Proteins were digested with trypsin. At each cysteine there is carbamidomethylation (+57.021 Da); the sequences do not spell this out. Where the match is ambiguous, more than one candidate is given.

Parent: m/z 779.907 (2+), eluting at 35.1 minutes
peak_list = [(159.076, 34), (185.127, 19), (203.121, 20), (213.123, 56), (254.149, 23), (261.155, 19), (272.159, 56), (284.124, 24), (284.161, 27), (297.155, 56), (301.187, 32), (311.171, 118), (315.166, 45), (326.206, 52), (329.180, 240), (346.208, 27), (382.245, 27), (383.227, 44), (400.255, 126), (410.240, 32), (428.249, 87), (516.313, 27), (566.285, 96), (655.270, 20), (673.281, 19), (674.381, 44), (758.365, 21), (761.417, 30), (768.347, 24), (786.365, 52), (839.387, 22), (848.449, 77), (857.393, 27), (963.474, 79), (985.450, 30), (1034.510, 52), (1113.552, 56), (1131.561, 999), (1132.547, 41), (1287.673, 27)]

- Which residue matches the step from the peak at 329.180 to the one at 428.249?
  For a gap of 99.069, the match is valine (V), with residue mass 99.068.

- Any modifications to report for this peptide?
  No, none.

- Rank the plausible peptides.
  SALGVPADSSGTGIAQK (0.99)

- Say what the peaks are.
  159.076 = b2; 185.127 = int. AL; 254.149 = b3-H2O; 272.159 = b3; 284.124 = int. PAD; 301.187 = a4; 311.171 = b4-H2O; 329.180 = b4; 346.208 = y3; 400.255 = a5; 410.240 = b5-H2O; 428.249 = b5; 516.313 = y5; 566.285 = y12^2+; 674.381 = y7; 761.417 = y8; 848.449 = y9; 963.474 = y10; 1034.510 = y11; 1113.552 = y12-H2O; 1131.561 = y12

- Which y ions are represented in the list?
  y3, y5, y7, y8, y9, y10, y11 and y12.

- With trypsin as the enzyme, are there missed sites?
  No, none.

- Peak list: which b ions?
  b2, b3, b4 and b5.

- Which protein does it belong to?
  Arrestin-like N-terminal domain-containing protein (SMACR_05511, A0A8S9A1U3), residues 47 to 63.